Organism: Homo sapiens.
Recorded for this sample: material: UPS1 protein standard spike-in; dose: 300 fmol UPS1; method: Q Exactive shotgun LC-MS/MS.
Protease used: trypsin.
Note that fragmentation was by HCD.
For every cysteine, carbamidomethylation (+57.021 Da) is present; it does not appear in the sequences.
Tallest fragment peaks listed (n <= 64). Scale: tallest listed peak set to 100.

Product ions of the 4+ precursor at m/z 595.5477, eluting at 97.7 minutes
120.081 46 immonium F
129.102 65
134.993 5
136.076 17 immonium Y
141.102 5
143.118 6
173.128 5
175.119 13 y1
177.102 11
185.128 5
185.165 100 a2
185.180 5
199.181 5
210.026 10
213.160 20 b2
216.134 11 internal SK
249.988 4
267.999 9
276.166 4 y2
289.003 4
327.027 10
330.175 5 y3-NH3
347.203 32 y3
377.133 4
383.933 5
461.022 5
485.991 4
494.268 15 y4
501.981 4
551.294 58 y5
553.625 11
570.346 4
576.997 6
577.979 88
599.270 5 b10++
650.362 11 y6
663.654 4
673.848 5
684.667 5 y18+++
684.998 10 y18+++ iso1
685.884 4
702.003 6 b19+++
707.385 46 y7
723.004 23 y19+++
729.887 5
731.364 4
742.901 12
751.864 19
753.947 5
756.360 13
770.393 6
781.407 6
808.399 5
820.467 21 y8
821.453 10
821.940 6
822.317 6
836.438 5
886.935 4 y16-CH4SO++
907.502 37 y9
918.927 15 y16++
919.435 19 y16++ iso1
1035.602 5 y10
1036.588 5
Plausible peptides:
1) LVDSKNFDDYM[+15.9949]KSLGVGFATR - 0.99
Modified residues: oxidation on M11
Elemental formula: C105H163N27O34S
Theoretical neutral mass: 2378.1576 Da
Mass error: +1.7 ppm
Share of listed intensity explained: 57%
Protein match: Fatty acid-binding protein, heart (FABP3, P05413)
Protein's organism: Homo sapiens
Measured neutral mass: 2378.162 Da